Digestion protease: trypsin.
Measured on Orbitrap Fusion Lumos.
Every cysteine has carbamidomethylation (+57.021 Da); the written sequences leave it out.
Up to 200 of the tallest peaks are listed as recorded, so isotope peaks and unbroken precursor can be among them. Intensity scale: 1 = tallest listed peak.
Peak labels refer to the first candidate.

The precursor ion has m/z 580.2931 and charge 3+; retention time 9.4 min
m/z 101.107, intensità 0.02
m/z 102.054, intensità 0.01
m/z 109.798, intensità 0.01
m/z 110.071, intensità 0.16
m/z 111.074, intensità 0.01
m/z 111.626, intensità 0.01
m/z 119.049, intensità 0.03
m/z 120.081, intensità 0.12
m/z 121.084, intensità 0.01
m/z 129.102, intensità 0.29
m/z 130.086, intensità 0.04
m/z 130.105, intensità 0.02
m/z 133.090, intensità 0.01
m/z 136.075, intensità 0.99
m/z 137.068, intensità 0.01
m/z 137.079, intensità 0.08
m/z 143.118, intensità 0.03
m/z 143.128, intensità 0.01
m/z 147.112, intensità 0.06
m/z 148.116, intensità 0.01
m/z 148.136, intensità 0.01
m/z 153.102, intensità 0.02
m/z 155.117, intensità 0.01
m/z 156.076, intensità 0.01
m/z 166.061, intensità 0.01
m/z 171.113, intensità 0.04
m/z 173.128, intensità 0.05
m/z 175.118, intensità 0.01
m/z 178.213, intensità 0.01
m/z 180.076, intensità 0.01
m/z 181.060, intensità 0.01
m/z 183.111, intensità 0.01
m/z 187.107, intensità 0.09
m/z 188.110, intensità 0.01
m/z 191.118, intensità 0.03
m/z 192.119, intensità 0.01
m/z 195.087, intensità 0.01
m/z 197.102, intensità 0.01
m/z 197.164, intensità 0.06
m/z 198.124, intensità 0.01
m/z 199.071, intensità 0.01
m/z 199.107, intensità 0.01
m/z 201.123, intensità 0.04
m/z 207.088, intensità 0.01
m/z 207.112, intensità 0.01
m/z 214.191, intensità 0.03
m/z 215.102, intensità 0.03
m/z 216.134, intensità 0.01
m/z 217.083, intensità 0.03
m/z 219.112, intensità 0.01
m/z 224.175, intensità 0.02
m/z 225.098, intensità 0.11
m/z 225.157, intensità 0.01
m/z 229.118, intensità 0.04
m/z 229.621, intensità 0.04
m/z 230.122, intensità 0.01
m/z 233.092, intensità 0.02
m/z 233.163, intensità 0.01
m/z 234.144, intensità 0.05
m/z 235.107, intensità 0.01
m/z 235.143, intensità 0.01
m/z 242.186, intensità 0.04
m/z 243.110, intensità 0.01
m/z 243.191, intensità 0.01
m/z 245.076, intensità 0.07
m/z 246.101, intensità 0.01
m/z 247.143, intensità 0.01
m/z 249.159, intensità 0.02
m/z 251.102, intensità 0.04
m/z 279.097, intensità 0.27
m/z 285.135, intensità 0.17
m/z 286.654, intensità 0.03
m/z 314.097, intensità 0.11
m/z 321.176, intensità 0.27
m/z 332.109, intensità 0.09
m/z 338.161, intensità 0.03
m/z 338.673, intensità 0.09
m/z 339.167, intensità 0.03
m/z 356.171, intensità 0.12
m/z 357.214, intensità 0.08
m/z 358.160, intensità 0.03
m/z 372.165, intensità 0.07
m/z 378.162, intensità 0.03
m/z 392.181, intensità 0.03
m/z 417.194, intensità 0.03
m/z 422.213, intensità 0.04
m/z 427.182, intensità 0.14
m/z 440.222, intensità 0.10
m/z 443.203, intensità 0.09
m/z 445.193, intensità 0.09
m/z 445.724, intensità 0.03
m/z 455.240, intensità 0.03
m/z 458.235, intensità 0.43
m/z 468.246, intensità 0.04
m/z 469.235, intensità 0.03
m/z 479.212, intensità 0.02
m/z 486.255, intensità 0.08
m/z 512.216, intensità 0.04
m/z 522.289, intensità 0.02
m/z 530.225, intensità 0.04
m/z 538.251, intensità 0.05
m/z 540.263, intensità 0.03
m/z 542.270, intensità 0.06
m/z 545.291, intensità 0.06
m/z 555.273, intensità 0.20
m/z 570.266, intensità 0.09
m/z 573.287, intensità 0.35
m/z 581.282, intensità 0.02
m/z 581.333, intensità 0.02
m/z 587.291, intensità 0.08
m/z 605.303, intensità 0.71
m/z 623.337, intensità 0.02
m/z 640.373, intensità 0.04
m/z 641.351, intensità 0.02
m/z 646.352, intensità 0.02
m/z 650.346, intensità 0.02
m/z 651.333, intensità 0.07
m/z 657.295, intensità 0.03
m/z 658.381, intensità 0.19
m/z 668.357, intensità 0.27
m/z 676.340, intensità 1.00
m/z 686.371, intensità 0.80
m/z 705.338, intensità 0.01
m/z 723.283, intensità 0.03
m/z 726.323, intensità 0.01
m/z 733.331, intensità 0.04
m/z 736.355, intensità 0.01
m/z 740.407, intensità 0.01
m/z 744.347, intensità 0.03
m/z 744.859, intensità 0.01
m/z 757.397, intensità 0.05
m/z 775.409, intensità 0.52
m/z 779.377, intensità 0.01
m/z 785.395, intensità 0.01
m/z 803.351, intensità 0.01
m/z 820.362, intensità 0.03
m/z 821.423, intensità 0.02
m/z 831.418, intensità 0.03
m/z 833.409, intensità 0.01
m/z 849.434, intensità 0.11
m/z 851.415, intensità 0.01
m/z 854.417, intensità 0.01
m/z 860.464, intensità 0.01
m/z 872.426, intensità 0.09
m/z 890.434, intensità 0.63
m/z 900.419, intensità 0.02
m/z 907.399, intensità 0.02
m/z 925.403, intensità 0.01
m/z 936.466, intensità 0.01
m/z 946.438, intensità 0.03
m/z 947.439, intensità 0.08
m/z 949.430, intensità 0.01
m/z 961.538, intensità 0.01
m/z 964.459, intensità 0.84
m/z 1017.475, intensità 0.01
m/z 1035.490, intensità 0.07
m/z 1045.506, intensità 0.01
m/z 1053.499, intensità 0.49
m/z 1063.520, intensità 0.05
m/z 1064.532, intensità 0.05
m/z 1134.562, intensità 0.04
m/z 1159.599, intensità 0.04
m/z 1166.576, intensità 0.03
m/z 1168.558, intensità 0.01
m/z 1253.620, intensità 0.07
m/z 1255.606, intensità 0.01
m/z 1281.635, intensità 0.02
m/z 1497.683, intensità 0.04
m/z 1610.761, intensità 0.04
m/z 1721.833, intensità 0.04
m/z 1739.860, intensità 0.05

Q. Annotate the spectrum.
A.
147.112 → y1
234.144 → y2
321.176 → y3
458.235 → y4
229.621 → y4++
605.303 → y5
676.340 → y6
338.673 → y6++
775.409 → y7
890.434 → y8
445.724 → y8++
1053.499 → y9
1166.576 → y10
1253.620 → y11
1497.683 → y13
1610.761 → y14
242.186 → b2
357.214 → b3
486.255 → b4
573.287 → b5
686.371 → b6
849.434 → b7
964.459 → b8
1063.520 → b9
1134.562 → b10
1281.635 → b11
129.102 → y1-H2O
130.086 → y1-NH3
216.134 → y2-H2O
440.222 → y4-H2O
587.291 → y5-H2O
757.397 → y7-H2O
872.426 → y8-H2O
1035.490 → y9-H2O
224.175 → b2-H2O
225.157 → b2-NH3
468.246 → b4-H2O
555.273 → b5-H2O
668.357 → b6-H2O
831.418 → b7-H2O
947.439 → b8-NH3
744.859 → b13-NH3++
101.107 → a1
214.191 → a2
545.291 → a5
936.466 → a8
143.118 → internal VA-CO
171.113 → internal VA
173.128 → internal SI-CO
183.111 → internal SI-H2O
187.107 → internal DV-CO
191.118 → internal AF-CO
197.102 → internal HS-CO
199.071 → internal ES-H2O
201.123 → internal SI
207.088 → internal HS-H2O
215.102 → internal DV
217.083 → internal ES
219.112 → internal AF
225.098 → internal HS
229.118 → internal LD
245.076 → internal DE
251.102 → internal YD-CO
279.097 → internal YD
285.135 → internal FH
314.097 → internal DES-H2O
332.109 → internal DES
356.171 → internal AFH
358.160 → internal LDE
372.165 → internal FHS
378.162 → internal YDV
392.181 → internal IYD
443.203 → internal AFHS
445.193 → internal LDES
455.240 → internal VAFH
479.212 → internal SIYD
102.054 → immonium E
110.071 → immonium H
120.081 → immonium F
136.075 → immonium Y
111.074 → immonium H M+1
121.084 → immonium F M+1
130.105 → y1-H2O M+1
137.079 → immonium Y M+1
148.116 → y1 M+1
188.110 → internal DV-CO M+1
192.119 → internal AF-CO M+1
230.122 → y4++ M+1
243.191 → b2 M+1
1064.532 → b9 M+1

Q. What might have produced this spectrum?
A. KLDESIYDVAFHSSK (0.99)

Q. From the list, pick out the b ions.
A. b2, b3, b4, b5, b6, b7, b8, b9, b10 and b11.

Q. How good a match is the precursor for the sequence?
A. The calculated m/z comes out at 580.2931, for an error of +0.1 ppm.

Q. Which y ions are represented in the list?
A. y1, y2, y3, y4, y5, y6, y7, y8, y9, y10, y11, y13 and y14.

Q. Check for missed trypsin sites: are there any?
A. 1, C-terminal to K1.